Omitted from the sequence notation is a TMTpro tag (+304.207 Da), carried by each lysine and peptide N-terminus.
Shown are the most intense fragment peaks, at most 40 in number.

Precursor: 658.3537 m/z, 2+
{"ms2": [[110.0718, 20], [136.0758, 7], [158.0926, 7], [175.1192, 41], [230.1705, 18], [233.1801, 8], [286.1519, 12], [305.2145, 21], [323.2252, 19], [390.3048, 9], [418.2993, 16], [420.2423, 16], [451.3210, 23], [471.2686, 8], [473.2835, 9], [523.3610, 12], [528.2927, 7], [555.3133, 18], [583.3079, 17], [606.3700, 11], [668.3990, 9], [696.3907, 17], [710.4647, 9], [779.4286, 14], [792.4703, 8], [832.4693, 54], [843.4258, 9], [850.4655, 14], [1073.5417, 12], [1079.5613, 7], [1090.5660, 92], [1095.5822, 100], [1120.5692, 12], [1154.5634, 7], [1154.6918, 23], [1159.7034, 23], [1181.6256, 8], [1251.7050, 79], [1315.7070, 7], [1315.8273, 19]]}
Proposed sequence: DYLM[+15.9949]AVQR
Confidence: very high
Other candidates: none in contention
PTMs: oxidation on M4
Formula: C51[13C]7H95N13[15N]2O17S
Mass error: +0.1 ppm
Share of listed intensity explained: 33%
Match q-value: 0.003
Protein: ADAMTS-like protein 5 (ADAMTSL5, Q6ZMM2)
Residues: 435-442
Taxon: Homo sapiens
Neutral mass: 1314.693 Da
Order not fixed by the main ion series: A5-Q7
Fragment ions: y7-64 at 832.4693, y1 at 175.1192, tag ion at 305.2145, a2 at 555.3133, b3 at 696.3907, b2 at 583.3079, b1 at 420.2423, b5-64 at 850.4655, b4-64 at 779.4286, y2-17 at 286.1519, y4 at 473.2835, b4 at 843.4258, a3 at 668.3990, y1-17 at 158.0926, p at 1315.7070, Y immonium at 136.0758

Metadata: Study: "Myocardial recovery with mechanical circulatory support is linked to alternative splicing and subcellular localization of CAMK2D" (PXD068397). Species of origin: Homo sapiens. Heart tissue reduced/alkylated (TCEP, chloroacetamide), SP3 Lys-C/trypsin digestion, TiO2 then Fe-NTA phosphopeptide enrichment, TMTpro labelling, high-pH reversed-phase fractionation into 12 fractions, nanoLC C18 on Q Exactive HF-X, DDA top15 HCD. Enzyme used for proteolysis: trypsin. Spectra from Q Exactive HF-X. Fragment m/z values are singly charged equivalents where a charge could be assigned, and as recorded otherwise.